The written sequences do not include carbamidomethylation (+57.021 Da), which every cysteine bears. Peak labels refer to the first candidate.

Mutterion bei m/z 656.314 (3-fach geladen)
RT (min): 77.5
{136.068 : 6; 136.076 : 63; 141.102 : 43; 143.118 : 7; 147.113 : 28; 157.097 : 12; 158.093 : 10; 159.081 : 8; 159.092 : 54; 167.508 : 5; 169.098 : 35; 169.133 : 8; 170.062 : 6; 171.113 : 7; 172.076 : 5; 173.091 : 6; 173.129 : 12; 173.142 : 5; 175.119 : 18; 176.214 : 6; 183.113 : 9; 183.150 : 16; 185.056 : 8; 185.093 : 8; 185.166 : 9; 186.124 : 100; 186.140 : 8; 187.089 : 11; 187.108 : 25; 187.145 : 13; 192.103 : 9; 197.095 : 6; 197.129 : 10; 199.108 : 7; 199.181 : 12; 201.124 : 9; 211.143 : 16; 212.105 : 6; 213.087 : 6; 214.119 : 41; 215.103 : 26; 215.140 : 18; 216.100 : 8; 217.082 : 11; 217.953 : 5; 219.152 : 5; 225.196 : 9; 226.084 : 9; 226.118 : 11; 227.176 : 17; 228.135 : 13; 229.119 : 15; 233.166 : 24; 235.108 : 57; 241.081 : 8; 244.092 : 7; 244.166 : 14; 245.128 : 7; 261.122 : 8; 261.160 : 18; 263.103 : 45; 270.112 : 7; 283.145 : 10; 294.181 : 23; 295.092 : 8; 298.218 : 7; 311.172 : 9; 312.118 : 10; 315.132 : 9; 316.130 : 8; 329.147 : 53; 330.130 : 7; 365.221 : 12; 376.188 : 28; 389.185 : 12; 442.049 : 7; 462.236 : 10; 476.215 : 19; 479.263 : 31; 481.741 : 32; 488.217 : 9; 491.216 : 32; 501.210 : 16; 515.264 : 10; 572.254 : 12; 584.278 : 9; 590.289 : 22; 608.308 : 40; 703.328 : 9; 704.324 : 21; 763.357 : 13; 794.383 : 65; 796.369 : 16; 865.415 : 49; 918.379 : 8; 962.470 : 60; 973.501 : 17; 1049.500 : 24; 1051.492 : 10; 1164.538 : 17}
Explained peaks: 147.113: y1; 294.181: y2; 365.221: y3; 183.113: y3(2+); 479.263: y4; 608.308: y5; 794.383: y6; 865.415: y7; 962.470: y8; 481.741: y8(2+); 1049.500: y9; 1164.538: y10; 214.119: b2; 329.147: b3; 476.215: b4; 704.324: b6; 462.236: y4-NH3; 590.289: y5-H2O; 389.185: y6-NH3(2+); 197.095: b2-NH3; 312.118: b3-NH3; 186.124: a2; 141.102: internal PA-CO; 157.097: internal SP-CO; 169.098: internal PA; 185.093: internal SP; 187.108: internal VD-CO; 201.124: internal LD-CO; 215.103: internal VD; 216.100: internal EN-CO; 226.084: internal EN-H2O; 229.119: internal LD; 233.166: internal FL-CO; 235.108: internal DF-CO; 244.092: internal EN; 261.160: internal FL; 263.103: internal DF; 315.132: internal ENA; 316.130: internal WE; 330.130: internal DVD; 376.188: internal DFL; 491.216: internal DFLD; 501.210: internal AWEN; 159.092: imm. W
ID: NVDFLDVDSPAWENAFK, confident
Mods: none
Elemental formula: C90H127N21O29
Calculated monoisotopic mass: 1965.9109 Da
Share of listed intensity explained: 67%
Cleavages seen: 14 of 16

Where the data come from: Peptides were generated by digestion with trypsin. Fragmentation method: HCD.